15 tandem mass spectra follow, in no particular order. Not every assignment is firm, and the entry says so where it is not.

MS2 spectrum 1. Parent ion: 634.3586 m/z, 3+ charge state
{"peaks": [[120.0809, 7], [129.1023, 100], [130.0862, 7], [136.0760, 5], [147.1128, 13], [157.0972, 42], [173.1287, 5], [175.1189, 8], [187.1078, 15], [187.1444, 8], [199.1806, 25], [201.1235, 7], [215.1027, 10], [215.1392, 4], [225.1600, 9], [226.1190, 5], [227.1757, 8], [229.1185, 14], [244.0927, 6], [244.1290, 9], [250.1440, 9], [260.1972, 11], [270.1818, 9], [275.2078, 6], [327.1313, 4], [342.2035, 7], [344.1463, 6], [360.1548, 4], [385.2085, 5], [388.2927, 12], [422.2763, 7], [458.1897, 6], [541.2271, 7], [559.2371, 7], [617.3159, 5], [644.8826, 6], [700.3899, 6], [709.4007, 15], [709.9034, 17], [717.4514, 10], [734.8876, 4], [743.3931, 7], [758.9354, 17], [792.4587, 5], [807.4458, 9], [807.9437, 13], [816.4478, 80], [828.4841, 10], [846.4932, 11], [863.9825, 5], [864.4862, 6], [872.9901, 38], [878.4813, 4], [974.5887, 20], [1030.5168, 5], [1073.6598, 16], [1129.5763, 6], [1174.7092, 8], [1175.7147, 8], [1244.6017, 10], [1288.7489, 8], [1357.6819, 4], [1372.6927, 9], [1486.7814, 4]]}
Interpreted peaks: 147.1128 y1 +K, 260.1972 y2 +I, 388.2927 y3 +K, 717.4514 y6 +TLD, 846.4932 y7 +E, 974.5887 y8 +K, 1073.6598 y9 +V, 1174.7092 y10 +T, 1288.7489 y11 +N, 644.8826 y11 2+, 709.4007 y12 2+ +E, 758.9354 y13 2+ +V, 816.4478 y14 2+ +D, 872.9901 y15 2+ +I, 129.1023 y1-H2O, 130.0862 y1-NH3, 828.4841 y7-H2O, 700.3899 y12-H2O 2+, 807.4458 y14-H2O 2+, 863.9825 y15-H2O 2+, 173.1287 int TV-CO, 187.1078 int DV-CO, 187.1444 int TL-CO, 201.1235 int TV, 215.1027 int DV, 215.1392 int TL, 229.1185 int ID, 244.0927 int EN, 244.1290 int DK, 344.1463 int DVE, 458.1897 int DVEN, 709.9034 y12 2+ iso1, 807.9437 y14-H2O 2+ iso1, 864.4862 y15-H2O 2+ iso1, 1175.7147 y10 iso1
Peptide: [Acetyl]-LIDVENTVKETLDKIK via the M+1 peak
How sure: 0.99
PTMs: acetylation on the N-terminus; Intensity explained: 69%; Observed mass: 1900.054 Da (M+1 peak)

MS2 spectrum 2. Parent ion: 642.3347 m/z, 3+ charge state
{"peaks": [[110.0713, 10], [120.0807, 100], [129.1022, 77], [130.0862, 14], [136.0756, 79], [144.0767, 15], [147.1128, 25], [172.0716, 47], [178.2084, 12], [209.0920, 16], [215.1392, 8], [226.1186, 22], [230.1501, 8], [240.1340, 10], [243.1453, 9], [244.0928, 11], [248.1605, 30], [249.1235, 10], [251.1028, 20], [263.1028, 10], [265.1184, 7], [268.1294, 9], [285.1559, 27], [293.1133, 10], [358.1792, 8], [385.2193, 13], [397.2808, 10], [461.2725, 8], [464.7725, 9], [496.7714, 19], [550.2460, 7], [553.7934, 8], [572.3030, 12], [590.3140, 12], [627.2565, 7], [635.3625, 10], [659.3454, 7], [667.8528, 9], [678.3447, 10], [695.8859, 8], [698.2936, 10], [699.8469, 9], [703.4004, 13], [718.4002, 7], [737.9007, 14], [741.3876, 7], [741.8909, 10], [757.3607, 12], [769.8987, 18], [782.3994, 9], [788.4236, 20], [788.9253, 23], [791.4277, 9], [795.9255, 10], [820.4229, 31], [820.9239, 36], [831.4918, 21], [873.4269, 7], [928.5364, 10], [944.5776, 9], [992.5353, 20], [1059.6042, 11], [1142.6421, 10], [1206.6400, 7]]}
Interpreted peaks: 147.1128 y1 +K, 248.1605 y2 +T, 461.2725 y4 +NV, 703.4004 y6 +IE, 831.4918 y7 +K, 944.5776 y8 +I, 1059.6042 y9 +D, 1206.6400 y10 +M[Oxidation], 741.3876 y12 2+ +FQ, 769.8987 y13 2+ +G, 820.4229 y14 2+ +T, 172.0716 b2 +NG, 285.1559 b3 +I, 129.1022 y1-H2O, 130.0862 y1-NH3, 230.1501 y2-H2O, 1142.6421 y10-CH4SO, 737.9007 y13-CH4SO 2+, 788.4236 y14-CH4SO 2+, 268.1294 b3-NH3, 144.0767 a2, 215.1392 int IT, 244.0928 int EN, 120.0807 F immonium, 741.8909 y12 2+ iso1, 788.9253 y14-CH4SO 2+ iso1, 820.9239 y14 2+ iso1
Peptide: NGITGFQM[Oxidation]DIKIENVTK via the M+1 peak
How sure: 0.99
PTMs: oxidation on M8; Intensity explained: 56%; Observed mass: 1923.982 Da (M+1 peak)

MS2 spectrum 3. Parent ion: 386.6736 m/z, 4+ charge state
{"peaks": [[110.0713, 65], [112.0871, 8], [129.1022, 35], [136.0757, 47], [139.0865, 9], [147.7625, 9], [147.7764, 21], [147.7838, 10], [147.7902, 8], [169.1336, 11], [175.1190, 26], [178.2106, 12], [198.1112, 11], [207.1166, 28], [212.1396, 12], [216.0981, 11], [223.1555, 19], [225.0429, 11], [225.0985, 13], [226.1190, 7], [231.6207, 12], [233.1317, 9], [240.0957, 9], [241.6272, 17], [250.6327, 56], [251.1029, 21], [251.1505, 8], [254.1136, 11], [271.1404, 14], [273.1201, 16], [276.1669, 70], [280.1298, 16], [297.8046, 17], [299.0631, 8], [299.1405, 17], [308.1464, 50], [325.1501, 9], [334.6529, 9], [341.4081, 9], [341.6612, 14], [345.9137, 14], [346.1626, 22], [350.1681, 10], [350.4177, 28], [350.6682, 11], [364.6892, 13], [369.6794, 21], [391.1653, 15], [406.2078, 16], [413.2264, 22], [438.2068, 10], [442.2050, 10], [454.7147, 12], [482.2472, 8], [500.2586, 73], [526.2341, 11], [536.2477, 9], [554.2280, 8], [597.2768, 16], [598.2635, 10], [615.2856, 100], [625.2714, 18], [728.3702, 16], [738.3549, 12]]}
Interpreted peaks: 175.1190 y1 +R, 276.1669 y2 +T, 413.2264 y3 +H, 207.1166 y3 2+, 500.2586 y4 +S, 250.6327 y4 2+, 615.2856 y5 +D, 308.1464 y5 2+, 728.3702 y6 +I, 364.6892 y6 2+, 438.2068 y7 2+ +M[Oxidation], 391.1653 b3 +M[Oxidation]KD, 554.2280 b4 +Y, 198.1112 y3-H2O 2+, 482.2472 y4-H2O, 241.6272 y4-H2O 2+, 597.2768 y5-H2O, 598.2635 y5-NH3, 299.1405 y5-H2O 2+, 406.2078 y7-CH4SO 2+, 212.1396 b2-CH4SO, 526.2341 a4, 225.0985 int SH, 110.0713 H immonium, 112.0871 R-NH3 immonium, 136.0757 Y immonium
Peptide: M[Oxidation]KDYNM[Oxidation]IDSHTR via the M+1 peak
How sure: 0.99
PTMs: oxidation on M1 and oxidation on M6; Intensity explained: 59%; Observed mass: 1542.665 Da (M+1 peak)

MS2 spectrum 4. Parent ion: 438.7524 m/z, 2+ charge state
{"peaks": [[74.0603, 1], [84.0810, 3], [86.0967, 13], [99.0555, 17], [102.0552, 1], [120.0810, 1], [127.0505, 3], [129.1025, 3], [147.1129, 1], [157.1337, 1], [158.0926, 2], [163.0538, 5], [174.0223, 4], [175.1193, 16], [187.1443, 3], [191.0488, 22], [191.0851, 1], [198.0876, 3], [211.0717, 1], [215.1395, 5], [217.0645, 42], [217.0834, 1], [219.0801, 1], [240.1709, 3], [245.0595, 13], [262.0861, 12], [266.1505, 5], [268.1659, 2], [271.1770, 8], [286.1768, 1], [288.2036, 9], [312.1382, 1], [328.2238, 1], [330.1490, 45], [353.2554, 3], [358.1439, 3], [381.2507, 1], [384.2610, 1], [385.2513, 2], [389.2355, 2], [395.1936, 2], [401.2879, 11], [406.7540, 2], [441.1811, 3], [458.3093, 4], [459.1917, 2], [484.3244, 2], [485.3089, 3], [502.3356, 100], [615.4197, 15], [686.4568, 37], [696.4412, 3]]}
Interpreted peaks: 175.1193 y1 +R, 288.2036 y2 +L, 401.2879 y3 +L, 502.3356 y4 +T, 615.4197 y5 +I, 686.4568 y6 +A, 158.0926 y1-NH3, 271.1770 y2-NH3, 384.2610 y3-NH3, 484.3244 y4-H2O, 485.3089 y4-NH3, 187.1443 int IT-CO, 215.1395 int IT, 268.1659 int AIT-H2O, 286.1768 int AIT, 328.2238 int ITL, 74.0603 T immonium, 86.0967 L/I immonium
Peptide: [Acetyl]-M[Oxidation]AITLLR via the M+1 peak
How sure: 0.90
PTMs: acetylation on the N-terminus and oxidation on M1; Intensity explained: 51%; Observed mass: 875.490 Da (M+1 peak)

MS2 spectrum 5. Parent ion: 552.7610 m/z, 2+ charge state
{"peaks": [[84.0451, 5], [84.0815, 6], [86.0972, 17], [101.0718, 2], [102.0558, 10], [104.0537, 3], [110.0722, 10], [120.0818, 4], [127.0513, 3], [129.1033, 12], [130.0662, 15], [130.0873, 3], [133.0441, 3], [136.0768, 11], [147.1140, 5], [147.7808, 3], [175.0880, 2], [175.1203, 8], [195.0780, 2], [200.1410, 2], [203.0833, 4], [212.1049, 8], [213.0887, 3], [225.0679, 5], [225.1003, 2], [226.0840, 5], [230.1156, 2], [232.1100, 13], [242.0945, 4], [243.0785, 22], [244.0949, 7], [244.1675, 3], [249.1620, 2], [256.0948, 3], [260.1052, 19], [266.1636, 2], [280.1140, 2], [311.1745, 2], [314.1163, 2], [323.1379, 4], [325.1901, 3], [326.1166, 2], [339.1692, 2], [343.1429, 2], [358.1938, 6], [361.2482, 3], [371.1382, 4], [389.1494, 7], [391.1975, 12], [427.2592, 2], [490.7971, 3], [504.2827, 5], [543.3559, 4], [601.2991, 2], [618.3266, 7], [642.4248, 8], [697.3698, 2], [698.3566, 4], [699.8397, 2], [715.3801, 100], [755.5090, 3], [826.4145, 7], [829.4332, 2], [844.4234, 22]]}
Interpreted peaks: 175.1203 y1 +R, 391.1975 y3 +SE, 504.2827 y4 +I, 618.3266 y5 +N, 715.3801 y6 +P, 358.1938 y6 2+, 844.4234 y7 +E, 260.1052 b2 +GW[Oxidation], 389.1494 b3 +E, 601.2991 y5-NH3, 697.3698 y6-H2O, 698.3566 y6-NH3, 826.4145 y7-H2O, 242.0945 b2-H2O, 371.1382 b3-H2O, 232.1100 a2, 212.1049 int PN, 325.1901 int PNI, 84.0451 E-H2O immonium, 86.0972 L/I immonium, 102.0558 E immonium
Peptide: GW[Oxidation]EPNISER via the M+1 peak
How sure: 0.99
PTMs: oxidation on W2; Intensity explained: 58%; Observed mass: 1103.507 Da (M+1 peak)

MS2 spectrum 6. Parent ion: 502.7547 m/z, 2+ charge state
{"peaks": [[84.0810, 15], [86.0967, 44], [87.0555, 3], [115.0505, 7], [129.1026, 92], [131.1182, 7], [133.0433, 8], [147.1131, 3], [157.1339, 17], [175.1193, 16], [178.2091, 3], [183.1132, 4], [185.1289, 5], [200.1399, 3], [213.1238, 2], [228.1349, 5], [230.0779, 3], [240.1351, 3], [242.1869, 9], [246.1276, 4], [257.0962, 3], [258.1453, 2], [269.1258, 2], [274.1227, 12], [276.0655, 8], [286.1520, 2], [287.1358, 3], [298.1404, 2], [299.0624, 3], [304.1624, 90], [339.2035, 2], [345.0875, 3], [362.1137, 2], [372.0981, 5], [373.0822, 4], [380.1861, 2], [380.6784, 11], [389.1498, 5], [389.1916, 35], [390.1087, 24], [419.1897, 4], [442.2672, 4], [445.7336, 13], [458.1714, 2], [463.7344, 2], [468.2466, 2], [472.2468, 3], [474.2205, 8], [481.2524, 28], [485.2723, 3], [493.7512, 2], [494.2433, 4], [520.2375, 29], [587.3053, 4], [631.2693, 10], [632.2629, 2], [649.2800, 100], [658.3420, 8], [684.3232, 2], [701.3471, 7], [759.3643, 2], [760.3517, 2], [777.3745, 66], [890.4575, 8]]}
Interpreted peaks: 175.1193 y1 +R, 304.1624 y2 +E, 419.1897 y3 +D, 520.2375 y4 +T, 649.2800 y5 +E, 777.3745 y6 +K, 389.1916 y6 2+, 890.4575 y7 +L, 445.7336 y7 2+, 286.1520 y2-H2O, 287.1358 y2-NH3, 631.2693 y5-H2O, 759.3643 y6-H2O, 760.3517 y6-NH3, 380.1861 y6-H2O 2+, 380.6784 y6-NH3 2+, 240.1351 int KE-H2O, 242.1869 int LK, 258.1453 int KE, 474.2205 int KETD, 84.0810 K-NH3 immonium, 86.0967 L/I immonium, 632.2629 y5-H2O iso1
Peptide: [Acetyl]-ALKETDER via the M+1 peak
How sure: 0.90
PTMs: acetylation on the N-terminus; Intensity explained: 60%; Observed mass: 1003.495 Da (M+1 peak)

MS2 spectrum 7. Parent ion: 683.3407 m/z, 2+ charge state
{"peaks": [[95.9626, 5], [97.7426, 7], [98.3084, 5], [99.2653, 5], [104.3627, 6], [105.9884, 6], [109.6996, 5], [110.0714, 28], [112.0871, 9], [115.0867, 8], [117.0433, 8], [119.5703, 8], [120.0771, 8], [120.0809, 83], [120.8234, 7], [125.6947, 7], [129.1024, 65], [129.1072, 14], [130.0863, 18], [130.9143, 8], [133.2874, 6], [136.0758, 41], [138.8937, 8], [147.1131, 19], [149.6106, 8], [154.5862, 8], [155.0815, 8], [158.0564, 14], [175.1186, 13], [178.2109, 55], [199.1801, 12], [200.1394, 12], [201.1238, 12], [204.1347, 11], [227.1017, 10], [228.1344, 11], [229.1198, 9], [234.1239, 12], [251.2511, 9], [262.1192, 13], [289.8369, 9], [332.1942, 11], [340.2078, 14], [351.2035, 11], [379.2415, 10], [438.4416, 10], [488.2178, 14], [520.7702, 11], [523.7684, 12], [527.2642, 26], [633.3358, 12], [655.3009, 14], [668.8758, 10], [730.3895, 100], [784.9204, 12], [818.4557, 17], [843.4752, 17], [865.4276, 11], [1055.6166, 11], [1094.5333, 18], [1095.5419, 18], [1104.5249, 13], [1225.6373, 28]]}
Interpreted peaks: no assignments
Peptide: no peptide assigned
Observed mass: 1364.667 Da

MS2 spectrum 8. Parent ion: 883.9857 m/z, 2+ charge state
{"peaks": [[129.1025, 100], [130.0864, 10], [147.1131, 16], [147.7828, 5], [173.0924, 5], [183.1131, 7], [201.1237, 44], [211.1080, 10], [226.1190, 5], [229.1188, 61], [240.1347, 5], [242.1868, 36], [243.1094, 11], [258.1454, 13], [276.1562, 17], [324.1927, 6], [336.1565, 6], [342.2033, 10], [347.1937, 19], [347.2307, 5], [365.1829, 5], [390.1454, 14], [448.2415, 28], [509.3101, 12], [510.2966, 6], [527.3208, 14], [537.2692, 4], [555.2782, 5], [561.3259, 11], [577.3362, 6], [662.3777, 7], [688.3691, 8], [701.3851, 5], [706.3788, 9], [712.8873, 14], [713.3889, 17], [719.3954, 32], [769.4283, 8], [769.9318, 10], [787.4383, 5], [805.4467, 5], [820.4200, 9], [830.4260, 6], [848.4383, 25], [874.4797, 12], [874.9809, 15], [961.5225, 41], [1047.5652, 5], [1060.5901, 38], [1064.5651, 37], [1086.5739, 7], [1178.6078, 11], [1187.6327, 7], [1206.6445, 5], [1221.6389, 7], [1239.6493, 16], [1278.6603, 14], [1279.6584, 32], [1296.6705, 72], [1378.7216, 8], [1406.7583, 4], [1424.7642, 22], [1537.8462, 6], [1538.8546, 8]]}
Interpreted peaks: no assignments
Peptide: no confident match
Observed mass: 1765.957 Da

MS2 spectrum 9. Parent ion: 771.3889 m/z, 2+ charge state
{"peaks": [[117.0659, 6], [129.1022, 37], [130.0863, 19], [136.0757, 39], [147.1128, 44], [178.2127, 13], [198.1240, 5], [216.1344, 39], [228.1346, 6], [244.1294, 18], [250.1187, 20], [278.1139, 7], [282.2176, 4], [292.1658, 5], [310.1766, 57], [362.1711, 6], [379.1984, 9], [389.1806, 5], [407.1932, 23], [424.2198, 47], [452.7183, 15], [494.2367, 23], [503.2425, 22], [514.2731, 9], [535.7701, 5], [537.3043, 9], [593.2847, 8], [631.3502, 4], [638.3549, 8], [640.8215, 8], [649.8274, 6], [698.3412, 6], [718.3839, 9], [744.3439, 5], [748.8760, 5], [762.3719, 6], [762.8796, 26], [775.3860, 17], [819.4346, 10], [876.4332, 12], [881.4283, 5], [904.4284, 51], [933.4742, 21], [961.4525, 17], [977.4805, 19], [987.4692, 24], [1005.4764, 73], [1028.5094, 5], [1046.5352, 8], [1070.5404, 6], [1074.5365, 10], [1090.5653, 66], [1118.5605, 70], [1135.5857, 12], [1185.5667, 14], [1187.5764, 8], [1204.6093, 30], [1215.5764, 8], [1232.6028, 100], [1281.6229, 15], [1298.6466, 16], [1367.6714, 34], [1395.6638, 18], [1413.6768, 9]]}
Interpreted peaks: no assignments
Peptide: unidentified
Observed mass: 1540.763 Da

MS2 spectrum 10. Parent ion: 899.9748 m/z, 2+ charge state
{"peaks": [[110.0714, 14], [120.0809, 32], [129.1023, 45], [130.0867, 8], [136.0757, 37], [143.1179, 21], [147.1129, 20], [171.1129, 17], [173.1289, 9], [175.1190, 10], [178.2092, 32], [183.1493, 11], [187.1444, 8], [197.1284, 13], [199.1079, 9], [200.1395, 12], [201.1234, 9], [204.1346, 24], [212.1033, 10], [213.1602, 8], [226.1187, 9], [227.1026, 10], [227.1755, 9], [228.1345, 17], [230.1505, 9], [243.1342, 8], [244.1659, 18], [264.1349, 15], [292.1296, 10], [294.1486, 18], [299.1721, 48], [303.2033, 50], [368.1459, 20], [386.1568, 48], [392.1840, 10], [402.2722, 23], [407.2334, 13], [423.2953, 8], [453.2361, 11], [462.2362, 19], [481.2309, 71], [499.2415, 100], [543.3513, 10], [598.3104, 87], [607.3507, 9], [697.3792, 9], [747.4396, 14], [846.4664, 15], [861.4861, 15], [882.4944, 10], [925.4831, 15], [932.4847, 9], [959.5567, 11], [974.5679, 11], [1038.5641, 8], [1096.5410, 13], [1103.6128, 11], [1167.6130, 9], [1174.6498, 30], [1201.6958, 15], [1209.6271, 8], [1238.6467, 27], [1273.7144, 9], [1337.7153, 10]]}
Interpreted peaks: 147.1129 y1 +K, 294.1486 y2 +M[Oxidation], 407.2334 y3 +I, 607.3507 y5 +SL, 925.4831 y8 +NGF, 1038.5641 y9 +I, 1167.6130 y10 +E, 1238.6467 y11 +A, 1337.7153 y12 +V, 171.1129 b2 +GI, 299.1721 b3 +Q, 462.2362 b4 +Y, 129.1023 y1-H2O, 130.0867 y1-NH3, 230.1505 y2-CH4SO, 543.3513 y5-CH4SO, 747.4396 y7-CH4SO, 861.4861 y8-CH4SO, 974.5679 y9-CH4SO, 1103.6128 y10-CH4SO, 1174.6498 y11-CH4SO, 1273.7144 y12-CH4SO, 143.1179 a2, 292.1296 int GFS, 120.0809 F immonium, 136.0757 Y immonium
Peptide: GIQYVAEINGFSLIM[Oxidation]K
How sure: 0.99
PTMs: oxidation on M15; Precursor mass error: +0.9 ppm; Intensity explained: 38%; Observed mass: 1797.935 Da

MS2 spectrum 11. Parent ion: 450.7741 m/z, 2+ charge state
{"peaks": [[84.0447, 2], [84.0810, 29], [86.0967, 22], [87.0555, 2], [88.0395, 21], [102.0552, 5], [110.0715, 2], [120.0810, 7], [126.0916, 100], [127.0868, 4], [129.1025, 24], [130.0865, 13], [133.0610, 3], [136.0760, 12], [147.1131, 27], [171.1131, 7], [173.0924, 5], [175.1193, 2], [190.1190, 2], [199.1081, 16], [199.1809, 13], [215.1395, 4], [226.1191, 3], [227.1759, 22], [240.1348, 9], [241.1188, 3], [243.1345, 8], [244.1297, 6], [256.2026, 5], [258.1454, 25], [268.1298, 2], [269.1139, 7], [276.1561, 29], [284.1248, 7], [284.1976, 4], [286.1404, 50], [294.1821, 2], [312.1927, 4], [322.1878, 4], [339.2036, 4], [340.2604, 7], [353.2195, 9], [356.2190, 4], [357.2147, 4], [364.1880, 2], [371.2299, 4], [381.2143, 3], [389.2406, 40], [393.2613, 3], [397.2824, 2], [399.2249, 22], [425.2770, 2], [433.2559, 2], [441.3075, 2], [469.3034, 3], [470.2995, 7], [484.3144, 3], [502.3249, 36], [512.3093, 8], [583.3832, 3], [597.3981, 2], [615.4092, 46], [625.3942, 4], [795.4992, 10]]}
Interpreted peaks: 175.1193 y1 +R, 171.1131 b1 +[Acetyl]-K, 286.1404 b2 +N[Deamidated], 399.2249 b3 +I, 512.3093 b4 +L, 625.3942 b5 +L, 357.2147 y6-NH3 2+, 268.1298 b2-H2O, 269.1139 b2-NH3, 381.2143 b3-H2O, 258.1454 a2, 371.2299 a3, 484.3144 a4, 597.3981 a5, 199.1809 int IL-CO, 215.1395 int LT, 227.1759 int IL, 340.2604 int ILL, 441.3075 int ILLT, 84.0810 K-NH3 immonium, 86.0967 L/I immonium
Peptide: [Acetyl]-KN[Deamidated]ILLTR
How sure: 0.90
PTMs: acetylation on the N-terminus and deamidation on N2; Precursor mass error: -11.5 ppm; Intensity explained: 32%; Observed mass: 899.534 Da

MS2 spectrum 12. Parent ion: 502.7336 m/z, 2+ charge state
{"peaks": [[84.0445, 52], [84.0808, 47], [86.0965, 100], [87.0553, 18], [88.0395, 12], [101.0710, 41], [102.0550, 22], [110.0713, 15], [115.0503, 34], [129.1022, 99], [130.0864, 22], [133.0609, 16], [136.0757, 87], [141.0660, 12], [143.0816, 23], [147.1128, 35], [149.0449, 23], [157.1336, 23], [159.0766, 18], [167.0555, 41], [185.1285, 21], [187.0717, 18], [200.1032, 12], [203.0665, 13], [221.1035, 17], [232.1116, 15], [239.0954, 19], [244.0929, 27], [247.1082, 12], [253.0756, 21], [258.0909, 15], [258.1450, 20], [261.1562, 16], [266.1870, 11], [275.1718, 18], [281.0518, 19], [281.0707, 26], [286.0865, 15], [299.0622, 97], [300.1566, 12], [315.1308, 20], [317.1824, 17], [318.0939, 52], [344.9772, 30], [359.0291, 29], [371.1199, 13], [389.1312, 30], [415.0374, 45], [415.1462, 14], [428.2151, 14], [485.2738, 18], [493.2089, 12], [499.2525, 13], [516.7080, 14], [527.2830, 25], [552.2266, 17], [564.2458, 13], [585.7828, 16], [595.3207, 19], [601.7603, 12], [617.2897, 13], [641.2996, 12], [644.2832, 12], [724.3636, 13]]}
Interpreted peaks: no assignments
Peptide: unidentified
Observed mass: 1003.453 Da

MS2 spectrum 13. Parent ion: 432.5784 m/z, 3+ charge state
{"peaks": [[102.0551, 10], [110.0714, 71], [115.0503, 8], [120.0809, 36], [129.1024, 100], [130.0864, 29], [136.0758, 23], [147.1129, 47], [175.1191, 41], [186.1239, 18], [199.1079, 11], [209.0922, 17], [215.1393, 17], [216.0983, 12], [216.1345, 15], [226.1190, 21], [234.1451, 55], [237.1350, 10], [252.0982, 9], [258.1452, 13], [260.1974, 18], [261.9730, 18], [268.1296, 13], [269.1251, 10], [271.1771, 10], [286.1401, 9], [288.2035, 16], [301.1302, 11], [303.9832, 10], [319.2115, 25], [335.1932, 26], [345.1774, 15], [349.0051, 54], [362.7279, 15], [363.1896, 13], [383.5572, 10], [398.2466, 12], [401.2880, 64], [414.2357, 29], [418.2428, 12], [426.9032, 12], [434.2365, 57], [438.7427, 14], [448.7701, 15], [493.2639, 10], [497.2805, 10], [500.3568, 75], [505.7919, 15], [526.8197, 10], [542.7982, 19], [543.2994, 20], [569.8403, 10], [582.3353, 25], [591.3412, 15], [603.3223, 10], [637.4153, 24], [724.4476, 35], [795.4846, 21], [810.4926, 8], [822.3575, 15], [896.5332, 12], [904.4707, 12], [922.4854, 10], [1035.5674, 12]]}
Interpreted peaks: 175.1191 y1 +R, 288.2035 y2 +L, 401.2880 y3 +I, 500.3568 y4 +V, 637.4153 y5 +H, 319.2115 y5 2+, 724.4476 y6 +S, 362.7279 y6 2+, 795.4846 y7 +A, 398.2466 y7 2+, 896.5332 y8 +T, 448.7701 y8 2+, 505.7919 y9 2+ +N, 569.8403 y10 2+ +K, 271.1771 y2-NH3, 497.2805 y9-NH3 2+, 268.1296 b2-NH3, 110.0714 H immonium
Peptide: [Acetyl]-NKNTASHVILR via the M+1 peak
How sure: 0.80
Also possible: [Acetyl]-N[Deamidated]KNTASHVILR (0.10)
Observed mass: 1294.713 Da (M+1 peak)

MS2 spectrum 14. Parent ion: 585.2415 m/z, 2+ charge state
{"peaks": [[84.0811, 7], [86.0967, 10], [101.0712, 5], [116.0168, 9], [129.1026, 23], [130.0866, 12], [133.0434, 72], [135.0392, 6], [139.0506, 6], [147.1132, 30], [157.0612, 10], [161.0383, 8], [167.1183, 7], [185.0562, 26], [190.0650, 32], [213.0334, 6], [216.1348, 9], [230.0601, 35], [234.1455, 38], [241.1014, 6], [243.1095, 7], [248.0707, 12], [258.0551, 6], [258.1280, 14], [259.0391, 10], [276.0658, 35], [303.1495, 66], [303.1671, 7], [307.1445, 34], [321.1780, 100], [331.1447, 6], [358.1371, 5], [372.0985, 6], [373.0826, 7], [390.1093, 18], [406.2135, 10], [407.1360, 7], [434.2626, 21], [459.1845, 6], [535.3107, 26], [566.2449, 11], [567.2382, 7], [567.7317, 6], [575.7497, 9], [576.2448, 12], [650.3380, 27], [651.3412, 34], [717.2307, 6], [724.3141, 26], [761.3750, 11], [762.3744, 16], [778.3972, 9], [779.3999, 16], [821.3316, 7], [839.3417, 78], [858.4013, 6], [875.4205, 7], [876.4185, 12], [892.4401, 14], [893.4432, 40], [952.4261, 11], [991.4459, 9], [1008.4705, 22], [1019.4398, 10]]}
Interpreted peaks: no assignments
Peptide: unassigned
Observed mass: 1168.468 Da

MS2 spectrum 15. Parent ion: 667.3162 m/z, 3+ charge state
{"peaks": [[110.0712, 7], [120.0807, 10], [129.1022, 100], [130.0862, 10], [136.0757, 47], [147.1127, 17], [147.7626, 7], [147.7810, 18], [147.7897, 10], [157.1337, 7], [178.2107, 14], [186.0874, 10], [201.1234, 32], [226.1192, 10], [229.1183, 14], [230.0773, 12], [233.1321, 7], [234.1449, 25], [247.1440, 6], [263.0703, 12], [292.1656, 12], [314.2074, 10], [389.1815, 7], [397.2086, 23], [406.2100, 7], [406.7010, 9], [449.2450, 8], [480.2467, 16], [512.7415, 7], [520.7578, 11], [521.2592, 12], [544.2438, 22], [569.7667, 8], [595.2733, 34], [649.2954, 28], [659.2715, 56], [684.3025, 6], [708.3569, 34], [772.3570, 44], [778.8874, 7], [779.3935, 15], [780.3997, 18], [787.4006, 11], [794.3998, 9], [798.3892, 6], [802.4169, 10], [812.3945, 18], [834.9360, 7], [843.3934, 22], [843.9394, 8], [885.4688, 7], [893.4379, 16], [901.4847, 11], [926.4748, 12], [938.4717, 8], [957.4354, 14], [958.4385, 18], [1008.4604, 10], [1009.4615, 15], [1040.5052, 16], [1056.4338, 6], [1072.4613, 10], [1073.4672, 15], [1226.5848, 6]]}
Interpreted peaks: 147.1127 y1 +K, 234.1449 y2 +S, 397.2086 y3 +Y, 544.2438 y4 +M[Oxidation], 659.2715 y5 +D, 772.3570 y6 +L, 843.3934 y7 +A, 957.4354 y8 +N, 1072.4613 y9 +D, 292.1656 b2 +KY, 812.3945 b6, 406.7010 b6 2+, 1040.5052 b8 +LD, 520.7578 b8 2+, 129.1022 y1-H2O, 130.0862 y1-NH3, 480.2467 y4-CH4SO, 595.2733 y5-CH4SO, 708.3569 y6-CH4SO, 779.3935 y7-CH4SO, 893.4379 y8-CH4SO, 1008.4604 y9-CH4SO, 406.2100 int YKN, 136.0757 Y immonium, 521.2592 b8 2+ iso1, 780.3997 y7-CH4SO iso1, 958.4385 y8 iso1, 1009.4615 y9-CH4SO iso1, 1073.4672 y9 iso1
Peptide: KYKNYDLDNALDM[Oxidation]YSK via the M+3 peak
How sure: 0.85
Also possible: KYKNYDLDN[Deamidated]ALDM[Oxidation]YSK via the M+2 peak (0.10)
PTMs: oxidation on M13; Intensity explained: 65%; Observed mass: 1998.927 Da (M+3 peak)

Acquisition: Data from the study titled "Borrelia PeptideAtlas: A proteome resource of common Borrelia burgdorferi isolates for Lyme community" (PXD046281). Derived from Borreliella burgdorferi. Proteome resource for common Borrelia burgdorferi isolates, built from total proteome, secretome and membrane proteome datasets of laboratory and infective isolates grown under different conditions. These runs cover B31 in stationary phase, surface-biotinylated membrane proteome of B31-5A4, and a high pH fractionated total proteome of B31-5A4.